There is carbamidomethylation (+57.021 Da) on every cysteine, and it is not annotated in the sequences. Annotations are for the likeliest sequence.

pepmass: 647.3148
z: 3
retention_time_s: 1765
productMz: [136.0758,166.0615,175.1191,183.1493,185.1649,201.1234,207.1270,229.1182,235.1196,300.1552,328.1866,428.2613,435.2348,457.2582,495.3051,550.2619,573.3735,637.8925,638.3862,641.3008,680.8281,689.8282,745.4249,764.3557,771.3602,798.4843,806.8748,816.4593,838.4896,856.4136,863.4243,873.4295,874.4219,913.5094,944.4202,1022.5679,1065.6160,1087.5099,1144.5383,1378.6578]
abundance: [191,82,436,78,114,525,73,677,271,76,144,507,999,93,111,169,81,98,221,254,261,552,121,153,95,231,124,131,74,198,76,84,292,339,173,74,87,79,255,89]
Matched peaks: 136.0758 is imm. Y, 175.1191 is y1, 201.1234 is a2, 229.1182 is b2, 235.1196 is internal PH, 300.1552 is internal EVA, 328.1866 is b3, 435.2348 is y3, 550.2619 is y4, 641.3008 is y11²⁺, 680.8281 is y12-H2O²⁺, 689.8282 is y12²⁺, 764.3557 is y6, 771.3602 is y13²⁺, 806.8748 is y14²⁺, 856.4136 is y15²⁺, 863.4243 is y7, 1087.5099 is y9, 1144.5383 is y10, 1378.6578 is y12
Candidate: VEVAYPHGSHVVDDPYR
Estimated probability: 99%
Monoisotopic mass: 1938.9224 Da; Precursor error: +0.1 ppm; Matched intensity: 65%; Backbone bonds with an ion: 12 of 16; Protein's organism: Frankia alni; Order not fixed by the main ion series: V1-E2, S9-H10, V12-D13, P15-Y16

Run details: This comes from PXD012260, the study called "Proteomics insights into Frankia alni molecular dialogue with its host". The material is from Frankia alni ACN14a. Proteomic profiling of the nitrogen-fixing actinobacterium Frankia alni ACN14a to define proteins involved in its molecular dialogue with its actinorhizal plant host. The protease used was trypsin. Instrument: Q Exactive.